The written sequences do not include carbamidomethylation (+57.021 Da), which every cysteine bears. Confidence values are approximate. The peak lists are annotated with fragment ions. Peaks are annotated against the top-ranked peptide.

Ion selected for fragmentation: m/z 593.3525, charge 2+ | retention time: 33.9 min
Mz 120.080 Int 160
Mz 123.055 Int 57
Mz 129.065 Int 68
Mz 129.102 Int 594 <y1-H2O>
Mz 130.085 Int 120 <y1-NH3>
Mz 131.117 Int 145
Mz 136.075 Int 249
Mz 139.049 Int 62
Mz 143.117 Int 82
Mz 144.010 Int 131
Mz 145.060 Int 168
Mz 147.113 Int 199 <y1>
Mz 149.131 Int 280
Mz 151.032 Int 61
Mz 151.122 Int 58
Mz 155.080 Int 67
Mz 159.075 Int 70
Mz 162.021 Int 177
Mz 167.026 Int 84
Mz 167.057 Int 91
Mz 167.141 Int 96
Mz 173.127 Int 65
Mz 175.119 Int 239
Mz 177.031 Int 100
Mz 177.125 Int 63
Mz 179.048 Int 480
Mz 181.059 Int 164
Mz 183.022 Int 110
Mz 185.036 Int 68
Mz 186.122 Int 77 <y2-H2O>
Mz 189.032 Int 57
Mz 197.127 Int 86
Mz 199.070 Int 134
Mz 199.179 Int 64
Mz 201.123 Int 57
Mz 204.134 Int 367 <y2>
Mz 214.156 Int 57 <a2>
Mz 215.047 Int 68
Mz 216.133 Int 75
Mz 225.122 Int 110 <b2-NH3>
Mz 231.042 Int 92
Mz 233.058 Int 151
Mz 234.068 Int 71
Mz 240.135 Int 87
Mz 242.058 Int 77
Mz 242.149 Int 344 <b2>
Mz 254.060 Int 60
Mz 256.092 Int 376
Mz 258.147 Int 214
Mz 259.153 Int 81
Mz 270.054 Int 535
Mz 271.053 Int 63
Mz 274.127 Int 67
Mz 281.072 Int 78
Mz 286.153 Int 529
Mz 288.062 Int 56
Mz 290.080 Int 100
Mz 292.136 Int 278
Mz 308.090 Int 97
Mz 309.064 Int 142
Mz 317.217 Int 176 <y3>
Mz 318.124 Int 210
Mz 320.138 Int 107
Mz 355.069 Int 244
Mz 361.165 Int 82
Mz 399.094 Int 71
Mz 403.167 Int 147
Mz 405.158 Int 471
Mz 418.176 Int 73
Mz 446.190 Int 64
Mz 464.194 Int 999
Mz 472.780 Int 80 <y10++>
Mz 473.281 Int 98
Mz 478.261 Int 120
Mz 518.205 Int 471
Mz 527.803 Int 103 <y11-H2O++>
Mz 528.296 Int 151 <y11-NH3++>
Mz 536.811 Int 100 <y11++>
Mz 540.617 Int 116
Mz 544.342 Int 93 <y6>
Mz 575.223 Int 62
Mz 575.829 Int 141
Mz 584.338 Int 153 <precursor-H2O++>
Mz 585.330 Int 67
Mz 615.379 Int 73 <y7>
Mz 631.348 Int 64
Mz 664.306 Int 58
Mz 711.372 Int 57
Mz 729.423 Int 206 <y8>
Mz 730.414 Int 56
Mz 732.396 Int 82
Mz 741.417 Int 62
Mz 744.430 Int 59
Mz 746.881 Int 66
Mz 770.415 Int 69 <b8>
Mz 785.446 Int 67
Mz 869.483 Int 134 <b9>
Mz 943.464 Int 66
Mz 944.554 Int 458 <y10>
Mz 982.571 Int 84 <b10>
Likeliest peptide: LQSKNAGAVIGK
Reliability: 99%
Error: +2.3 ppm | Intensity explained: 25% | Backbone bonds with an ion: 9 of 11 | Protein: Heterogeneous nuclear ribonucleoprotein K (HNRNPK, P61978) | Protein positions: 49-60 | Stretches of unproven order: S3-K4, G7-A8

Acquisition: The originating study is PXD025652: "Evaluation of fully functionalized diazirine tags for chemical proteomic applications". The sample is from Homo sapiens. Photo-affinity labeling with fully functionalized diazirine tags was used to compare the proteins captured by different tags and probes in human cells. Labeled proteins were enriched on streptavidin and quantified by TMT 10-plex proteomics. Click to biotin-azide, streptavidin enrichment, on-bead trypsin digestion, TMT10 labeling, high-pH fractionation, nanoLC on Orbitrap Fusion Lumos with MS3 quantification. The peptides come from proteins digested with trypsin. Recorded with HCD fragmentation (instrument: Orbitrap Fusion Lumos).